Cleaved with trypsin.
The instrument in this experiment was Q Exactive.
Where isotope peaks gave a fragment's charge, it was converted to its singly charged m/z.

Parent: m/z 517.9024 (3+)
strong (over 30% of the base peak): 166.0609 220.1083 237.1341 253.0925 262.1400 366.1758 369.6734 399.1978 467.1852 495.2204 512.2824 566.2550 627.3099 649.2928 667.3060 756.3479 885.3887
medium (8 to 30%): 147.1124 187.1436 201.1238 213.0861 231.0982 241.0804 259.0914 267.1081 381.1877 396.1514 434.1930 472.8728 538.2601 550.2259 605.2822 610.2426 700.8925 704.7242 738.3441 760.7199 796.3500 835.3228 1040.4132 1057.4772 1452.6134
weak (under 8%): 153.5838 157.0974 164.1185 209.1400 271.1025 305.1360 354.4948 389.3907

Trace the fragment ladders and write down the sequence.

The neutral mass of the precursor (m/z 517.9024, 3+) is 1550.685 Da.

Reading from the C-terminal end, the y series starts at water plus a proton (19.018):
y1 147.1124: +128.0946 = K
y2 262.1400: +115.0276 = D
y3 399.1978: +137.0578 = H
y4 512.2824: +113.0846 = L/I
y5 627.3099: +115.0275 = D
y6 756.3479: +129.0380 = E
y7 885.3887: +129.0408 = E
y9 1057.4772: +172.0885 = a gap, perhaps A + T
y(n) 1452.6134: +395.1362 = a stretch of undetermined residues
Delta (MH+ - last y): 99.08 = V

b ions in order from the N-terminus, measured from a proton (1.007):
b2 237.1341: +236.1268 = a gap, perhaps H + V
b3 366.1758: +129.0417 = E
b4 495.2204: +129.0446 = E
b5 566.2550: +71.0346 = A
b6 667.3060: +101.0510 = T
b7 796.3500: +129.0440 = E
b9 1040.4132: +244.0632 = a gap, perhaps D + E

Joining the ladders at b 237.1341 and y 1452.6134: 137.05 = H

Assigned peptide VHEEATEEDIHDK, theoretical mass 1550.685 Da. The steps do not tell L from I, so the letters chosen there are not shown by the ladders.

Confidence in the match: very strong, 99%
Fragment matches: 147.11 y1; 262.14 y2; 399.20 y3; 512.28 y4; 627.31 y5; 756.35 y6; 885.39 y7; 1057.48 y9; 1452.61 y12; 237.13 b2; 366.18 b3; 495.22 b4; 566.26 b5; 667.31 b6; 796.35 b7; 1040.41 b9; 381.19 y3-18; 738.34 y6-18; 369.67 y6-18(2+); 434.19 y7-18(2+); 649.29 b6-18; 209.14 a2; 538.26 a5; 213.09 TE-18 internal; 231.10 TE internal; 241.08 EE-18 internal; 253.09 HD internal; 259.09 EE internal; 267.11 HE internal; 396.15 HEE internal; 467.19 HEEA internal